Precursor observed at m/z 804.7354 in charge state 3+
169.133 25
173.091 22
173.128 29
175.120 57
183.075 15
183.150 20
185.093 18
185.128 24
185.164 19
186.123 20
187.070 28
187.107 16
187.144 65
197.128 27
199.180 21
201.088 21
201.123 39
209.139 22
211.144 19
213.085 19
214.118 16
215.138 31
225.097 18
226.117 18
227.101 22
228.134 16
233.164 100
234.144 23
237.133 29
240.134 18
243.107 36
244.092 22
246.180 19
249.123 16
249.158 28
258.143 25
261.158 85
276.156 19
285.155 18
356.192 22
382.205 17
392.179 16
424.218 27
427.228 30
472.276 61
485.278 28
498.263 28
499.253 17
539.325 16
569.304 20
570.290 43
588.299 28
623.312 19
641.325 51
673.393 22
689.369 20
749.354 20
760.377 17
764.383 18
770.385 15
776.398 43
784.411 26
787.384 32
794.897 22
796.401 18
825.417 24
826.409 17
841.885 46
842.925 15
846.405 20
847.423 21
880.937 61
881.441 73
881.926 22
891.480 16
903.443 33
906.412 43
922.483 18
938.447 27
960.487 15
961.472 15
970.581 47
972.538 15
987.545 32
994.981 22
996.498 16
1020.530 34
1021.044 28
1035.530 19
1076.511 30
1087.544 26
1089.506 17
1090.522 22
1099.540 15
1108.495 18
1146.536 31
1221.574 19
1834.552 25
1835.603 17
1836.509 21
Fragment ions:
| m/z | ion |
|---|---|
| 246.180 | y2 +VK |
| 472.276 | y4 +PE |
| 846.405 | y8 |
| 1108.495 | y10 +DF |
| 1221.574 | y11 +L |
| 880.937 | y16^2+ |
| 938.447 | y17^2+ +D |
| 994.981 | y18^2+ +L |
| 1076.511 | y19^2+ +Y |
| 261.158 | b2 +LF |
| 424.218 | b3 +Y |
| 1090.522 | y10-H2O |
| 233.164 | a2 |
| 881.441 | y16^2+ iso1 |
Candidate: LFYLDPDAQKLDFSSAEPEVK [fairly confident, 90%]
Mods: none
Monoisotopic mass: 2411.1897 Da
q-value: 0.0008
From protein: Dedicator of cytokinesis protein 9 (DOCK9, Q9BZ29)
Organism: Homo sapiens

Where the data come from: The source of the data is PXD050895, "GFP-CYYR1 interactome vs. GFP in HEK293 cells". The sample was taken from Homo sapiens. The study asks which proteins interact with the previously uncharacterised protein CYYR1. HEK293 cells were transfected with GFP-CYYR1 or GFP alone, and lysates were purified on GFP-Trap resin and compared by label-free quantitative proteomics, with five biological replicates per condition. The digesting enzyme was trypsin. The instrument in this experiment was Q Exactive HF-X; ions were fragmented by HCD.